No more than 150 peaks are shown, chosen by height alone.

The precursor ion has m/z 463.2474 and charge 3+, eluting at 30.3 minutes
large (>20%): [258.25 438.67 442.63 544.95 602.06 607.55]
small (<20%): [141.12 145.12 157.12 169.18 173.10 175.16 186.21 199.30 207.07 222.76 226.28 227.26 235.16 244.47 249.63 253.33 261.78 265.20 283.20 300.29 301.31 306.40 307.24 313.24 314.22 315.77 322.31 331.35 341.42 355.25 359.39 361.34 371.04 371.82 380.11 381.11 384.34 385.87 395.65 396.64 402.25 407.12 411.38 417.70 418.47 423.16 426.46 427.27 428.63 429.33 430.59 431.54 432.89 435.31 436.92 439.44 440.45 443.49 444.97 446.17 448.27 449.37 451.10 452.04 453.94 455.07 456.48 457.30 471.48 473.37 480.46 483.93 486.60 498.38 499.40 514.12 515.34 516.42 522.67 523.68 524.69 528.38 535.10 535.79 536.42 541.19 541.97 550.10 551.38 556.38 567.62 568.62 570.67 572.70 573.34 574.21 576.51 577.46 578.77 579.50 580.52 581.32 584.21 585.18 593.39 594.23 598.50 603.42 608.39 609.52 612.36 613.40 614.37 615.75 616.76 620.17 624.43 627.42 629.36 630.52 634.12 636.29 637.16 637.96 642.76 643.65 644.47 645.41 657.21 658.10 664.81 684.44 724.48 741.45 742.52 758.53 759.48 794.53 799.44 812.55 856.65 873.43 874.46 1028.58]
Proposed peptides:
* (+57.02)-KNESLEDALRR	likely
* K(+57.02)NESLEDALRR	long shot
Localization is not certain.
Organism: Staphylococcus aureus
Assigned peaks, assuming the first: {"175.16": "y1", "258.25": "y4^2+", "427.27": "y3-NH3", "436.92": "y7^2+", "480.46": "y8^2+", "544.95": "y9^2+", "602.06": "y10^2+", "607.55": "b10^2+", "629.36": "b5", "758.53": "b6", "873.43": "b7", "874.46": "b7 13C"}

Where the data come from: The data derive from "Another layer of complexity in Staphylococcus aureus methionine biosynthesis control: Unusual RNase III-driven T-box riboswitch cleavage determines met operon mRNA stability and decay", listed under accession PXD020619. Sampled organism(s): Staphylococcus aureus subsp. aureus str. Newman. Sample conditions: strain: Newman; material: cells; medium: chemically defined medium without methionine; treatment: methionine addition after methionine deprivation; dose: 10 mM methionine; time: 240 min after methionine addition; method: Orbitrap Elite, label-free. Proteins were cut into peptides with trypsin. Peptide fragmentation: CID. The fragment scans are low resolution (about ±0.5 m/z).